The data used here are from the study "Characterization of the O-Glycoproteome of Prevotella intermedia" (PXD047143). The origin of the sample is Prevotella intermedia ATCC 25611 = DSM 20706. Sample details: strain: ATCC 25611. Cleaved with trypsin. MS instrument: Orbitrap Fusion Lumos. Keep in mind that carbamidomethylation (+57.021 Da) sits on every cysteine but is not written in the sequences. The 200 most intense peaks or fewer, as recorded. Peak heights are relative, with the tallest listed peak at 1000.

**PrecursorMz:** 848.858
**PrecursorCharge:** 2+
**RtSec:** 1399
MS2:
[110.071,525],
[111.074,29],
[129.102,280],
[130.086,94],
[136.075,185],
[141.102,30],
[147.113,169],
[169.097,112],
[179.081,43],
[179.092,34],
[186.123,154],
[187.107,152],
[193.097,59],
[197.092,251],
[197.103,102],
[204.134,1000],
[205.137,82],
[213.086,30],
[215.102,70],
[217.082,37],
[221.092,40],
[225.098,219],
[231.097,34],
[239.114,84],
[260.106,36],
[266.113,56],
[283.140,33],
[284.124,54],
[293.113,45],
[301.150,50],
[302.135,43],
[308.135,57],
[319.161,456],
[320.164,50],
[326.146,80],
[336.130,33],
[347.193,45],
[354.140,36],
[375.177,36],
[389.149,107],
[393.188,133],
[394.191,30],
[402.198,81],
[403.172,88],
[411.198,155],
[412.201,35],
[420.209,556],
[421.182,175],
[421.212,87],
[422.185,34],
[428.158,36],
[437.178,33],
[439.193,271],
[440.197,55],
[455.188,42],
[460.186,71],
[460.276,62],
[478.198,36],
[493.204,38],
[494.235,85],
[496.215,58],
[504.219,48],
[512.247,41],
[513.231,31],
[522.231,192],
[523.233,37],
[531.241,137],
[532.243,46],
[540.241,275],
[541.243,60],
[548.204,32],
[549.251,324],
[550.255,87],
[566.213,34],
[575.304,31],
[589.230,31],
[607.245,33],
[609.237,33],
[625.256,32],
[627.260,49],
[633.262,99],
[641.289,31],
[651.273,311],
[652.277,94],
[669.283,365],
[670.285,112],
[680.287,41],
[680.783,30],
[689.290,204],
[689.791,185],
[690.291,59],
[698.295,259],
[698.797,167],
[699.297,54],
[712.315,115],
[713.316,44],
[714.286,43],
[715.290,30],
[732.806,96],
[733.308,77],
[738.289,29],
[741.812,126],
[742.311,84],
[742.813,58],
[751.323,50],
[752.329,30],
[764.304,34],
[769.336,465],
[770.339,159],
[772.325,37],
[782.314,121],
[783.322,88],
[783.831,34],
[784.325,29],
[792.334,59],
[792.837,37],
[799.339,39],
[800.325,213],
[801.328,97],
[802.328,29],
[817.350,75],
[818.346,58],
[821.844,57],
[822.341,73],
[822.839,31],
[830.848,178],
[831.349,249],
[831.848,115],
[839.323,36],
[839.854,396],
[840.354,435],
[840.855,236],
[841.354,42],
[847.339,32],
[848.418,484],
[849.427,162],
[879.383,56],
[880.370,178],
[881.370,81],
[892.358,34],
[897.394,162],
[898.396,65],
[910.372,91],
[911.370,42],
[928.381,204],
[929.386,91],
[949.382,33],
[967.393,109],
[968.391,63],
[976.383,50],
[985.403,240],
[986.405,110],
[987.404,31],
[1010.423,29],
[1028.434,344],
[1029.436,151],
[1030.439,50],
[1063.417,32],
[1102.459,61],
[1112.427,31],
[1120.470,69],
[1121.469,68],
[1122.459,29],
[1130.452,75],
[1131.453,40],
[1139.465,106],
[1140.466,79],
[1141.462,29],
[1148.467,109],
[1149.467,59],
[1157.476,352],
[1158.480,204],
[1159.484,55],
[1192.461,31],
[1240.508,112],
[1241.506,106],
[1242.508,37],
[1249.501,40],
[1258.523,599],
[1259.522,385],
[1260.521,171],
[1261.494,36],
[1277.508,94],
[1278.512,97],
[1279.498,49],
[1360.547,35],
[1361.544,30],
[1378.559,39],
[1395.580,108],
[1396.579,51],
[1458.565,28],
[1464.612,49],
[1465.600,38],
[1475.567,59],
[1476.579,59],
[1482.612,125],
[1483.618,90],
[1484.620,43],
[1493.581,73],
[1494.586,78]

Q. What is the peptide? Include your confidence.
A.
- ATAHTEMQDYETDGK (0.99)

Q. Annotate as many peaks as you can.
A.
147.113 → y1
204.134 → y2
319.161 → y3
420.209 → y4
549.251 → y5
712.315 → y6
478.198 → y8++
985.403 → b9
493.204 → b9++
1148.467 → b10
1277.508 → b11
1378.559 → b12
1493.581 → b13
129.102 → y1-H2O
130.086 → y1-NH3
186.123 → y2-H2O
187.107 → y2-NH3
301.150 → y3-H2O
302.135 → y3-NH3
402.198 → y4-H2O
531.241 → y5-H2O
967.393 → b9-H2O
1130.452 → b10-H2O
1360.547 → b12-H2O
1475.567 → b13-H2O
738.289 → b13-H2O++
1120.470 → a10
839.854 → precursor-H2O++
389.149 → internal EMQ
411.198 → internal TAHT
439.193 → internal AHTE
110.071 → H immonium
136.075 → Y immonium
111.074 → H immonium isotope
205.137 → y2 isotope
320.164 → y3 isotope
412.201 → internal TAHT isotope
421.212 → y4 isotope
440.197 → internal AHTE isotope
532.243 → y5-H2O isotope
550.255 → y5 isotope
713.316 → y6 isotope
840.354 → precursor-H2O++ isotope
840.855 → precursor-H2O++ 2nd isotope
841.354 → precursor-H2O++ 3rd isotope
968.391 → b9-H2O isotope
986.405 → b9 isotope
987.404 → b9 2nd isotope
1121.469 → a10 isotope
1131.453 → b10-H2O isotope
1149.467 → b10 isotope
1278.512 → b11 isotope
1361.544 → b12-H2O isotope
1476.579 → b13-H2O isotope
1494.586 → b13 isotope

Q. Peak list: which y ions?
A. y1, y2, y3, y4, y5, y6 and y8.

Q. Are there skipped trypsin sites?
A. Missed cleavages: none.

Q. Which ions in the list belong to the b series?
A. b9, b10, b11, b12 and b13.

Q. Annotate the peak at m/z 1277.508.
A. The peak at m/z 1277.508 is b11: the first 11 residues (ATAHTEMQDYE), charge 1+.